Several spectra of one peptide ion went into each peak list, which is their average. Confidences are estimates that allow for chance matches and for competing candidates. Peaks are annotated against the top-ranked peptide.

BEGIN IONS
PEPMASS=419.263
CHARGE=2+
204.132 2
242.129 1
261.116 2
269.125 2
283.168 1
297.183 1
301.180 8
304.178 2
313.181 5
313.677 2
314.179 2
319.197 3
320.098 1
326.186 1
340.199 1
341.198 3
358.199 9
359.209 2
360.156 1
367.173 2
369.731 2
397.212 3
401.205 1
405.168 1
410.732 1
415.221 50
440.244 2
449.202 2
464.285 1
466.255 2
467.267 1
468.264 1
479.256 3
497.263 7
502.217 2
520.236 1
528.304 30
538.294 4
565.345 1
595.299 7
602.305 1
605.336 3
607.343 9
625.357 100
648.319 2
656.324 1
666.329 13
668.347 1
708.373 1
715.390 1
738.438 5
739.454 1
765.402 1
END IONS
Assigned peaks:
* 625.357 = y7
* 415.221 = y5
* 528.304 = y6
* 358.199 = y4
* 301.180 = y3
* 738.438 = y8
* 313.181 = y7++
* 479.256 = internal PIGGPG
* 369.731 = y8++
* 313.677 = y7++ M+1
* 359.209 = y4 M+1
* 204.132 = y2
* 410.732 = p-NH3++
* 283.168 = y3-H2O
Ranking:
  VLPIGGPGK (prob. 99%)
PTMs: none; Formula: C39H68N10O10; Theoretical neutral mass: 836.5120 Da; Matched intensity: 70%; Source protein: Divinyl chlorophyllide a 8-vinyl-reductase, chloroplastic (DVR, B6SZW0); Position in protein: 283-291; Taxon: Zea mays

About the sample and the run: The biological source of the sample is Zea mays. MS2 fragmentation method: CID.